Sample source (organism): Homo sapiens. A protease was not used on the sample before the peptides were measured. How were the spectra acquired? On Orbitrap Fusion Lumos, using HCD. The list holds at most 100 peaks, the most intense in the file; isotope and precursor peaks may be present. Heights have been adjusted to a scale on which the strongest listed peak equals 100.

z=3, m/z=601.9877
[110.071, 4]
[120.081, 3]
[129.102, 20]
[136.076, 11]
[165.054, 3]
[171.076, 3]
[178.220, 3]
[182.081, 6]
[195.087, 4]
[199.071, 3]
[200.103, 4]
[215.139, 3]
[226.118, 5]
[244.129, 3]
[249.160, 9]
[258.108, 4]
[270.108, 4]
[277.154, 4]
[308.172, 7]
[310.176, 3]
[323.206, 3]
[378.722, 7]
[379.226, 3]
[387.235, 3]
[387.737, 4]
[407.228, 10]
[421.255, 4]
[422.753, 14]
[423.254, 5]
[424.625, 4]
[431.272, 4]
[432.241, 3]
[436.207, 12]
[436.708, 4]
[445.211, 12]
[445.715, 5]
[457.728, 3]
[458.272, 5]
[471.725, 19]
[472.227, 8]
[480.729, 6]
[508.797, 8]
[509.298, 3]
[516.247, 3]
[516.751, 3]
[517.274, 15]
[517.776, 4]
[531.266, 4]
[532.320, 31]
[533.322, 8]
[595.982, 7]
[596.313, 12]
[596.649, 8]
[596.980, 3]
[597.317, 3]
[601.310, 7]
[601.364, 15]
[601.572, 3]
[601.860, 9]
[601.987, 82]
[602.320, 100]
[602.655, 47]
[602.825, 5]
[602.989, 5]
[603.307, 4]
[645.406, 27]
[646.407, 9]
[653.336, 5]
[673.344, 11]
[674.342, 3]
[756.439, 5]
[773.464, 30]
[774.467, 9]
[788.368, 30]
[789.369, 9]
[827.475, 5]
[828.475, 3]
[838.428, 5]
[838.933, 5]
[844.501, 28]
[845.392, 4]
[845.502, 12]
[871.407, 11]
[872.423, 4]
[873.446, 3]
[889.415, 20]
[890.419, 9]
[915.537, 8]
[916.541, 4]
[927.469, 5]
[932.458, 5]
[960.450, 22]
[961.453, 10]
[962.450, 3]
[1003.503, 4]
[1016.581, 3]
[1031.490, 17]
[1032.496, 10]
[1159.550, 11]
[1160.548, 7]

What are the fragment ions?
| m/z | ion |
|---|---|
| 431.272 | y3 |
| 532.320 | y4 |
| 645.406 | y5 |
| 323.206 | y5 2+ |
| 773.464 | y6 |
| 387.235 | y6 2+ |
| 844.501 | y7 |
| 422.753 | y7 2+ |
| 915.537 | y8 |
| 458.272 | y8 2+ |
| 1016.581 | y9 |
| 508.797 | y9 2+ |
| 531.266 | b4 |
| 673.344 | b6 |
| 788.368 | b7 |
| 889.415 | b8 |
| 445.211 | b8 2+ |
| 960.450 | b9 |
| 480.729 | b9 2+ |
| 1031.490 | b10 |
| 516.247 | b10 2+ |
| 1159.550 | b11 |
| 129.102 | y1-H2O |
| 756.439 | y6-NH3 |
| 378.722 | y6-NH3 2+ |
| 827.475 | y7-NH3 |
| 871.407 | b8-H2O |
| 436.207 | b8-H2O 2+ |
| 471.725 | b9-H2O 2+ |
| 932.458 | a9 |
| 595.982 | prec-H2O 3+ |
| 596.313 | prec-NH3 3+ |
| 601.987 | prec 3+ |
| 200.103 | int. AQ |
| 215.139 | int. IT |
| 226.118 | int. TAA-H2O |
| 244.129 | int. TAA |
| 258.108 | int. AAD |
| 379.226 | y6-NH3 2+ iso1 |
| 423.254 | y7 2+ iso1 |
| 436.708 | b8-H2O 2+ iso1 |
| 445.715 | b8 2+ iso1 |
| 472.227 | b9-H2O 2+ iso1 |
| 509.298 | y9 2+ iso1 |
| 516.751 | b10 2+ iso1 |
| 533.322 | y4 iso1 |
| 596.649 | prec-NH3 3+ iso1 |
| 596.980 | prec-NH3 3+ iso2 |
| 597.317 | prec-NH3 3+ iso3 |
| 602.320 | prec 3+ iso1 |
| 602.655 | prec 3+ iso2 |
| 602.989 | prec 3+ iso3 |
| 646.407 | y5 iso1 |
| 674.342 | b6 iso1 |
| 774.467 | y6 iso1 |
| 789.369 | b7 iso1 |
| 828.475 | y7-NH3 iso1 |
| 845.502 | y7 iso1 |
| 890.419 | b8 iso1 |
| 916.541 | y8 iso1 |
| 961.453 | b9 iso1 |
| 962.450 | b9 iso2 |
| 1032.496 | b10 iso1 |
| 1160.548 | b11 iso1 |

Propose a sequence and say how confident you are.
  RSWTAADTAAQITQRK (0.99)

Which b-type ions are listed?
b4, b6, b7, b8, b9, b10 and b11.

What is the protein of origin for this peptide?
HLA class I histocompatibility antigen, B alpha chain (HLA-B, P01889), residues 155 to 170 (other genes whose proteins hold it: 1).